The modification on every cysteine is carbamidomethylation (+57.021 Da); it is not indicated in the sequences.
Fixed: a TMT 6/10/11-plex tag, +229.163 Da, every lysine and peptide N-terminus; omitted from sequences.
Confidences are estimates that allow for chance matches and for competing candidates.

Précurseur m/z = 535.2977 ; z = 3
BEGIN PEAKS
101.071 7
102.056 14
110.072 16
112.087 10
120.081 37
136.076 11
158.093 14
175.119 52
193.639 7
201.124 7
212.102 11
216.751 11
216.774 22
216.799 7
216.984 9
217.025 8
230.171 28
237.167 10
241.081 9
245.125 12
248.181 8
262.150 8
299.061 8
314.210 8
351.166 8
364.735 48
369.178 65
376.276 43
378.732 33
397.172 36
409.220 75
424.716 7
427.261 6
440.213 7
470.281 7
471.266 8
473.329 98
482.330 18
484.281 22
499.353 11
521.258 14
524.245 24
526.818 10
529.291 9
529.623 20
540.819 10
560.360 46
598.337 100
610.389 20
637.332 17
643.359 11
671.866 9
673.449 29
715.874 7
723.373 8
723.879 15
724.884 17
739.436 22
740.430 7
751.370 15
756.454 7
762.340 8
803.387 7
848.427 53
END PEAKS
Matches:
* RLQEPNLDFSR: 99%
Chemical formula: C67[13C]4H115N20[15N]O21
Calculated monoisotopic mass: 1602.8681 Da
Precursor mass error: +2.0 ppm
Bond coverage: 10 of 10
From protein: Nucleoporin 205 (Nup205, A0A8I5ZJ67)
Species: Rattus norvegicus
Identified fragments:
598.34	b8(2+)
409.22	y3
369.18	y9(3+)
848.43	y7
175.12	y1
120.08	imm. F
378.73	b4(2+)
230.17	tag ion
524.25	y4
739.44	b4-17
484.28	b6(2+)
610.39	b3-17
529.62	p-17(3+)
482.33	b2-17
637.33	y5
751.37	y6
158.09	y1-17
102.06	imm. E
245.13	y2-17
499.35	b2
212.10	int PN
540.82	b7(2+)
112.09	imm. R-17
671.87	b9(2+)
529.29	p-18(3+)
314.21	b3(2+)
262.15	y2
440.21	int PNLD
756.45	b4
193.64	b1(2+)
101.07	imm. Q
424.72	y7(2+)
427.26	b5(2+)

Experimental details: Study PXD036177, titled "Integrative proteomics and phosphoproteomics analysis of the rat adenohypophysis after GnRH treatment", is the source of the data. The biological source of the sample is Rattus norvegicus. Experimental condition: material: adenohypophysis; multiplexed conditions: negative control and GnRH (gonadorelin) treated. Digestion of the proteins employed trypsin. Spectra from Q Exactive HF, fragmentation method HCD.